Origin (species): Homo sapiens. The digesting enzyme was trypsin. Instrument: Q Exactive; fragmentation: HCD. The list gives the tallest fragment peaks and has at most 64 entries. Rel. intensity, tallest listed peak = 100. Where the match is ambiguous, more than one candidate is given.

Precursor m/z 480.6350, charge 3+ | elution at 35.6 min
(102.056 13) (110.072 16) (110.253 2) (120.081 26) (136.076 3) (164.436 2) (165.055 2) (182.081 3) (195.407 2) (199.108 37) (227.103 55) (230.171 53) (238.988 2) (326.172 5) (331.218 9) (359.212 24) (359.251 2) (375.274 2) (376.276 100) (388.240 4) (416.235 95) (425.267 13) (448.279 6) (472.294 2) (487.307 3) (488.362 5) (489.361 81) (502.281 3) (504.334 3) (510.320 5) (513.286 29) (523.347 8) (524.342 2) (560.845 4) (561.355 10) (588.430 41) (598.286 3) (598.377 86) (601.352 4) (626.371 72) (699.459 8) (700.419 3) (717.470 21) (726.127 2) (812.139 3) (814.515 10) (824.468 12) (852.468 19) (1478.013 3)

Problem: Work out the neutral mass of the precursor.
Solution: With 1.00728 as the proton mass, (m/z − 1.00728) × 3 = 1438.883 Da.

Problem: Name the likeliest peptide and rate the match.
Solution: (tmt)-EGPIPEVLK(tmt), very strong, 99%

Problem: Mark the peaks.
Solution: 102.06 [imm E], 199.11 [internal PE-CO], 227.10 [internal PE], 230.17 [whole tag], 326.17 [internal PEV], 331.22 [a1], 359.21 [b1], 359.25 [y1-NH3], 376.28 [y1], 388.24 [a2], 416.24 [b2], 489.36 [y2], 513.29 [b3], 588.43 [y3], 598.38 [a4], 626.37 [b4], 699.46 [y4-H2O], 717.47 [y4], 824.47 [a6], 852.47 [b6]